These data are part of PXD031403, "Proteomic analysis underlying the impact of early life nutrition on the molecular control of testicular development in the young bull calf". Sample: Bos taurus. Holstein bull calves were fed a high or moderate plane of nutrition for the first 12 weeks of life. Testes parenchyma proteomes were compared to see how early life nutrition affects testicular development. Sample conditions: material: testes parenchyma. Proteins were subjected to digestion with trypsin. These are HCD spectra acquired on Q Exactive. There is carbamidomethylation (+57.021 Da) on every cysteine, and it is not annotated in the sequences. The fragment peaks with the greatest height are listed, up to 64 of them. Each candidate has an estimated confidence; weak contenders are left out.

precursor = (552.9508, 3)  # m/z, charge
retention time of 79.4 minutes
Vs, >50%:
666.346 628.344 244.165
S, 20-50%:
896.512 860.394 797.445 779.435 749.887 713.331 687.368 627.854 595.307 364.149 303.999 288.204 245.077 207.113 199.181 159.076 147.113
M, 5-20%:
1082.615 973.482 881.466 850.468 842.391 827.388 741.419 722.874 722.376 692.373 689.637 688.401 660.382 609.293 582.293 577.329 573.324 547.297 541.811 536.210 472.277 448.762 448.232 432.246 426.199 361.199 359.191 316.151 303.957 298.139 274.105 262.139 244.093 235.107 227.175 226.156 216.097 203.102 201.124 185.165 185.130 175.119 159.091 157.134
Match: SADETASVVHLVLCR
Est. probability: 0.99
Modified residues: only the fixed ones
Matched intensity: 27%
Backbone bonds with an ion: 11 of 14
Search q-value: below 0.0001
Neutral mass: 1655.831 Da
Order not shown by the fragments: S1-A2, S7-V8, L13-C14
Ion assignments: 159.076: b2, 175.119: y1, 274.105: b3, 359.191: TASV internal, 448.232: y3, 448.762: y7^2, 541.811: y9^2, 547.297: y4, 577.329: y10^2, 627.854: y11^2, 660.382: y5, 692.373: y12^2, 749.887: y13^2, 797.445: y6, 842.391: b9-H2O, 860.394: b9, 896.512: y7, 1082.615: y9